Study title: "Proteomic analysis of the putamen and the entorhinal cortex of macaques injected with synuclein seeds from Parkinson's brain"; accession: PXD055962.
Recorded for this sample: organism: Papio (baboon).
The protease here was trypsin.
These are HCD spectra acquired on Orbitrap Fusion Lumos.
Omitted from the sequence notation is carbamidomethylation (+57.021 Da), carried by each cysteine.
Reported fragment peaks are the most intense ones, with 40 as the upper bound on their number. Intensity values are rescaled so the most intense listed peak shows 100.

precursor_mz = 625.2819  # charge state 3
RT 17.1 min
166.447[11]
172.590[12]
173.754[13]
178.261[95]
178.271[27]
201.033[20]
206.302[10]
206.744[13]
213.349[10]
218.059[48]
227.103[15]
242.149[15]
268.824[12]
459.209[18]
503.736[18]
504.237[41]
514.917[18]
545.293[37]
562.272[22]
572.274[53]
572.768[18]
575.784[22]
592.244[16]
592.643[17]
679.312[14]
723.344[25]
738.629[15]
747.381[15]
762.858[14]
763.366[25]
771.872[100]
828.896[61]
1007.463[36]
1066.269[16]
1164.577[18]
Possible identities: {"GCNPSGHTQSTTTPETAK": 0.90}
Monoisotopic mass: 1872.8272 Da | Explained intensity: 39% | Bonds covered: 6 of 17 | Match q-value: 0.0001 | Neutral mass: 1872.824 Da | Order not fixed by the main ion series: G1-C2, S5-H7, T8-T11, P14-K18
Assignments: 218.059 b(2), 514.917 y(15) 3+, 545.293 y(5), 723.344 y(14) 2+, 747.381 y(7), 762.858 y(15)-H2O 2+, 763.366 y(15)-NH3 2+, 771.872 y(15) 2+, 828.896 y(16) 2+, 1164.577 y(11)